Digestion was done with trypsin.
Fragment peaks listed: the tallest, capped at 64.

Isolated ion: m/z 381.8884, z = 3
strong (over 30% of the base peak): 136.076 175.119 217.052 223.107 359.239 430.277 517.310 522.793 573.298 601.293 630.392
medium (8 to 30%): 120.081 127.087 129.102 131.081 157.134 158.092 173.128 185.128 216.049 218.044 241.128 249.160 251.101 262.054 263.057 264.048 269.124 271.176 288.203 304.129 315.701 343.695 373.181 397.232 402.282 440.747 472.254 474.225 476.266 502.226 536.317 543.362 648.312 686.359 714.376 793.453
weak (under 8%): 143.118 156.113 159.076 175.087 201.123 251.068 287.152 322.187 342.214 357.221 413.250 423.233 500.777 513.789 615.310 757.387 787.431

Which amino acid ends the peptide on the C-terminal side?
The residue is arginine (R).

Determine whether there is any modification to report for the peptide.
No modification to report.

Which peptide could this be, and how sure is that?
VTRDELAALR
P(correct): 99%

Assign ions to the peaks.
| m/z | ion |
|---|---|
| 157.134 | int(LA-CO) |
| 158.092 | y1-NH3+ |
| 173.128 | a2+ |
| 175.119 | y1+ |
| 185.128 | int(LA) |
| 201.123 | b2+ |
| 271.176 | y2-NH3+ |
| 288.203 | y2+ |
| 342.214 | y3-NH3+ |
| 357.221 | b3+ |
| 359.239 | y3+ |
| 373.181 | int(TRD) |
| 413.250 | y4-NH3+ |
| 430.277 | y4+ |
| 472.254 | b4+ |
| 476.266 | b9-H2O++ |
| 502.226 | int(TRDE) |
| 513.789 | y9-H2O++ |
| 522.793 | y9++ |
| 543.362 | y5+ |
| 573.298 | a5+ |
| 601.293 | b5+ |
| 714.376 | b6+ |
| 787.431 | y7+ |

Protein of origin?
Uncharacterized protein (PTSG_00774, F2TXF6, Salpingoeca rosetta), residues 194 to 203.

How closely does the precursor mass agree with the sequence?
The calculated m/z is 381.8875, so the error is +2.3 ppm.

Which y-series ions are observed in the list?
y1, y2, y3, y4, y5, y7 and y9.